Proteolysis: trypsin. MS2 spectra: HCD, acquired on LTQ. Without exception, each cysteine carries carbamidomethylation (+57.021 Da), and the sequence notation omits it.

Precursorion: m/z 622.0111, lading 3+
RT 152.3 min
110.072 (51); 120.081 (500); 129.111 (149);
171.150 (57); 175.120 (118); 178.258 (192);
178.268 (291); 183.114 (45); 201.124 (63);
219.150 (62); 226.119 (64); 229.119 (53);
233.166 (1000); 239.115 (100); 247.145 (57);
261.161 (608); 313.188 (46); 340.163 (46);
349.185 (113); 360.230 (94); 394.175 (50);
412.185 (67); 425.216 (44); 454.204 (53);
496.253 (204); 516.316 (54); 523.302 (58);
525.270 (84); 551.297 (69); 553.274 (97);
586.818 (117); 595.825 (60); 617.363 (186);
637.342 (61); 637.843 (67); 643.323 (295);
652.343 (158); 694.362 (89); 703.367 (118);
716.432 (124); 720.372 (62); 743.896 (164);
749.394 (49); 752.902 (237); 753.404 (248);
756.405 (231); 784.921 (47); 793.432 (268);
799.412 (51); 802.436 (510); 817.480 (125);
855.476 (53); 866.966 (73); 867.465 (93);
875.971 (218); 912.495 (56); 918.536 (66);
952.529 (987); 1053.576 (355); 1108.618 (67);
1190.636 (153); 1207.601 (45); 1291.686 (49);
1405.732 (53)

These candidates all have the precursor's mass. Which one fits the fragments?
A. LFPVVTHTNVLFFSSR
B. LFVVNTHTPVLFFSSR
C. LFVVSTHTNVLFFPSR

The answer is B. b and y ions matched in the spectrum: 11 for A, 20 for B and 9 for C.

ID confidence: high
What each peak is: 110.072 (imm. H) | 120.081 (imm. F) | 175.120 (y1) | 219.150 (int FV-CO) | 233.166 (a2) | 239.115 (int TH) | 247.145 (int FV) | 261.161 (b2) | 313.188 (int VVN) | 340.163 (int THT) | 349.185 (y3) | 360.230 (b3) | 454.204 (int NTHT) | 496.253 (y4) | 586.818 (y10-H2O++) | 595.825 (y10++) | 637.342 (y11-H2O++) | 637.843 (y11-H2O++ iso1) | 643.323 (y5) | 694.362 (y12-H2O++) | 703.367 (y12++) | 743.896 (y13-H2O++) | 752.902 (y13++) | 753.404 (y13++ iso1) | 756.405 (y6) | 793.432 (b7-H2O) | 802.436 (y14++) | 855.476 (y7) | 866.966 (y15-H2O++) | 867.465 (y15-NH3++) | 875.971 (y15++) | 912.495 (b8) | 952.529 (y8) | 1053.576 (y9) | 1108.618 (b10) | 1190.636 (y10) | 1291.686 (y11) | 1405.732 (y12)
Likely also present: EAGATLLCETTVTELVR (3+), giving 516.316 (y4) | 617.363 (y5) | 716.432 (y6) | 817.480 (y7) | 1207.601 (y10)